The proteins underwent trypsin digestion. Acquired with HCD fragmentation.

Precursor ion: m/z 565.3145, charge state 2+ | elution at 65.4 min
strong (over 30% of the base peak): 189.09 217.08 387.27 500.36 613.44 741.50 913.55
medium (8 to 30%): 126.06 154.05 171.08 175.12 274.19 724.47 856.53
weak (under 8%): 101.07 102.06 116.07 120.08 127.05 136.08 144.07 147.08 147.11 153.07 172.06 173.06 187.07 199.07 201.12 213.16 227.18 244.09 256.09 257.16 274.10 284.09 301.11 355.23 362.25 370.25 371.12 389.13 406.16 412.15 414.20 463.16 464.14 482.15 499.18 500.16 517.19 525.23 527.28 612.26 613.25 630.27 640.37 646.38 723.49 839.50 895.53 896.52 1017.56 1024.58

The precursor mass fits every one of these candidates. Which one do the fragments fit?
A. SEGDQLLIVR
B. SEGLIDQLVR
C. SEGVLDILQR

A, which is SEGDQLLIVR.

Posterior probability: 0.99
Explained peaks: imm(Q) 101.07 | imm(E) 102.06 | int. GD 173.06 | y1 175.12 | int. EG 187.07 | a2 189.09 | b2-H2O 199.07 | int. IV 213.16 | b2 217.08 | int. LL 227.18 | int. DQ 244.09 | b3-H2O 256.09 | y2-NH3 257.16 | b3 274.10 | y2 274.19 | int. GDQ 301.11 | int. QLL 355.23 | y3-NH3 370.25 | b4-H2O 371.12 | y3 387.27 | b4 389.13 | int. GDQL 414.20 | b5-H2O 499.18 | b5-NH3 500.16 | y4 500.36 | b5 517.19 | b6-H2O 612.26 | b6-NH3 613.25 | y5 613.44 | b6 630.27 | y6-NH3 724.47 | y6 741.50 | y7-NH3 839.50 | y7 856.53 | y8-H2O 895.53 | y8-NH3 896.52 | y8 913.55 | y9-H2O 1024.58